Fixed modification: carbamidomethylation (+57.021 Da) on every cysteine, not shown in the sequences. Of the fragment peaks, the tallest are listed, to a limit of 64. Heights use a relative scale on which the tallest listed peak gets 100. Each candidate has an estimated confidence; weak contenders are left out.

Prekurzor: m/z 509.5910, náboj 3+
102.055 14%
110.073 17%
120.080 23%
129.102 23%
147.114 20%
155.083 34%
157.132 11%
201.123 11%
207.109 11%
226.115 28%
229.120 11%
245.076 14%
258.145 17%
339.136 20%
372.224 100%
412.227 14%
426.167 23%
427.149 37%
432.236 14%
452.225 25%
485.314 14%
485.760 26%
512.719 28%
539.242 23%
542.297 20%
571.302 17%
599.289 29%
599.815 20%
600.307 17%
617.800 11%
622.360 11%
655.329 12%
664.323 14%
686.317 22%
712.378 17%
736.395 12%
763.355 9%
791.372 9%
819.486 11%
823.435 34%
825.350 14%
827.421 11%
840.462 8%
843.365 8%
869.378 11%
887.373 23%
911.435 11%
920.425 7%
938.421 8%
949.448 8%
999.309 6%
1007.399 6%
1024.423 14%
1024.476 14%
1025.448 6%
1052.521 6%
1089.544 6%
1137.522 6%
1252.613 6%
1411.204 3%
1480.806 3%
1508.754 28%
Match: QAEDLFSNHIPQK - 0.99
PTMs: none | Monoisotopic mass: 1525.7525 Da | Precursor error: -0.9 ppm | Intensity explained: 62% | Bond coverage: 11 of 12 | Measured neutral mass: 1525.751 Da | Order taken from the database: Q1-A2
Labelled peaks:
102.06  imm. E
110.07  imm. H
120.08  imm. F
129.10  y1-H2O
147.11  y1
201.12  int(DL-CO)
229.12  int(DL)
245.08  int(ED)
258.15  y2-NH3
372.22  y3
412.23  y7++
426.17  b4-H2O
427.15  b4-NH3
452.23  int(SNHI)
485.31  y4
485.76  y8++
512.72  b9-H2O++
539.24  b5-H2O
542.30  y9++
599.82  y10++
617.80  b11-H2O++
622.36  y5
655.33  y11-H2O++
664.32  y11++
686.32  b6-H2O
736.40  y6
791.37  b7
823.44  y7
887.37  b8-H2O
1025.45  b9-NH3
1137.52  b10-H2O
1252.61  b11

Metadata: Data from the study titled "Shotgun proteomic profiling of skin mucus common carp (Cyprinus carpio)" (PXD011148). The biological source of the sample is Cyprinus carpio. Sample details: material: skin mucus; treatment: Ichthyophthirius multifiliis exposure by cohabitation; time: 1 day post-exposure; group: exposed 1 day. Proteolytic enzyme: trypsin. Instrument = TripleTOF 5600.